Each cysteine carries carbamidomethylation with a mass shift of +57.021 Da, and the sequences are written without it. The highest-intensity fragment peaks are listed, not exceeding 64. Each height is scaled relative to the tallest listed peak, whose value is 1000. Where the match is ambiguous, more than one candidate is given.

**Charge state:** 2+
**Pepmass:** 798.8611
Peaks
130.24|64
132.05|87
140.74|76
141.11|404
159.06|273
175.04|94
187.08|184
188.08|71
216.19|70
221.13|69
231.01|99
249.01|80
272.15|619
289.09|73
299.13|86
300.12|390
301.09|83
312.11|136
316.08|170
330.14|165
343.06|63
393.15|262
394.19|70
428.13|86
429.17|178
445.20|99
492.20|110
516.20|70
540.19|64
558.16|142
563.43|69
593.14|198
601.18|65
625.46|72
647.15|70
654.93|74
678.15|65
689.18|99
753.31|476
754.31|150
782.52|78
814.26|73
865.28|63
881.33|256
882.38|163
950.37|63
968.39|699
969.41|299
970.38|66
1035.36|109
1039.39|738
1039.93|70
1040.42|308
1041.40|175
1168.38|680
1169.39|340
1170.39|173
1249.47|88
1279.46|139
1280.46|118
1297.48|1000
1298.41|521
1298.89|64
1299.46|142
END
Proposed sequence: LWEEASQCTVSMR
Probability: 99%
Elemental formula: C66H105N19O23S2
Error: +0.3 ppm
Share of listed intensity explained: 66%
Bond coverage: 10 of 12
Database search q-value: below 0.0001
Protein match: Aspartyl/glutamyl-tRNA(Asn/Gln) amidotransferase subunit B (gatB, Q10XY9)
Protein positions: 267-279
Taxon: Trichodesmium erythraeum
Order taken from the database: L1-W2, S11-M12
Identified fragments: 175.04 [y1], 393.15 [y3], 492.20 [y4], 593.14 [y5], 753.31 [y6], 881.33 [y7], 968.39 [y8], 1039.39 [y9], 1168.38 [y10], 1297.48 [y11], 300.12 [b2], 429.17 [b3], 558.16 [b4], 289.09 [y2-NH3], 950.37 [y8-H2O], 1279.46 [y11-H2O], 540.19 [b4-H2O], 272.15 [a2], 601.18 [a5], 159.06 [imm W], 394.19 [y3 M+1], 754.31 [y6 M+1], 882.38 [y7 M+1], 969.41 [y8 M+1], 1169.39 [y10 M+1], 1298.41 [y11 M+1]

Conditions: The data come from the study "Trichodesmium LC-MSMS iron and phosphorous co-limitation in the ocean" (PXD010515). Biological source: Trichodesmium erythraeum IMS101. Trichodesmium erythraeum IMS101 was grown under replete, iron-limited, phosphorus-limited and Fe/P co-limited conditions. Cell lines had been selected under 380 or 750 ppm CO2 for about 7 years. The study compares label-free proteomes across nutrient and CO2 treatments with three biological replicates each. Experimental condition: strain: IMS101. Enzyme: trypsin. Instrument for these spectra: Orbitrap Fusion. The fragment scans are low resolution (about ±0.5 m/z).